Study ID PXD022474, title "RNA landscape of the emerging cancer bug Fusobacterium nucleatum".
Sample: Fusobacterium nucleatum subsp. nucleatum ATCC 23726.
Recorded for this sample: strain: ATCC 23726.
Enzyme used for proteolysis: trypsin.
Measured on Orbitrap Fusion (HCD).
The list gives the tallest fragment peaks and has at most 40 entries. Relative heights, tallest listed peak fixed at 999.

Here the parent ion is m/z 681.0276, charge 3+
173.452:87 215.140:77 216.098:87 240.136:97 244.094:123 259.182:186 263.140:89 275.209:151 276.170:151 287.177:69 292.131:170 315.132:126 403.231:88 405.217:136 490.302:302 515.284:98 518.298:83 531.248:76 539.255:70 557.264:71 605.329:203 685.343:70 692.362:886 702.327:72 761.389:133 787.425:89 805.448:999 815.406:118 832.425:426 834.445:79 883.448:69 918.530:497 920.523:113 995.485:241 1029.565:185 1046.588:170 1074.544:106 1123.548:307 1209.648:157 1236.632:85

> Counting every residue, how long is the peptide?
Its length is 17 residues.

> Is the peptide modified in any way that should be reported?
Nope.

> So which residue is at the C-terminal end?
Lysine [K].

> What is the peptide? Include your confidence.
{"FKEINEAYQILSDSQKK": 0.99}

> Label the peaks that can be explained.
  805.448 y7
  692.362 y6
  918.530 y8
  832.425 b7
  1123.548 b9
  490.302 y4
  995.485 b8
  605.329 y5
  1029.565 y9-17
  1046.588 y9
  292.131 internal YQ
  1209.648 y10
  276.170 b2
  275.209 y2
  405.217 b3
  761.389 b6
  315.132 internal NEA
  244.094 internal NE
  815.406 b7-17
  515.284 y9-17(2+)
  403.231 y7(2+)
  216.098 internal SQ
  1236.632 b10
  518.298 b4
  883.448 y15(2+)

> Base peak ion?
You are looking at y7 at m/z 805.448, which corresponds to the last 7 residues (LSDSQKK), charge 1+.

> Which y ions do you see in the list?
y2, y4, y5, y6, y7, y8, y9, y10 and y15.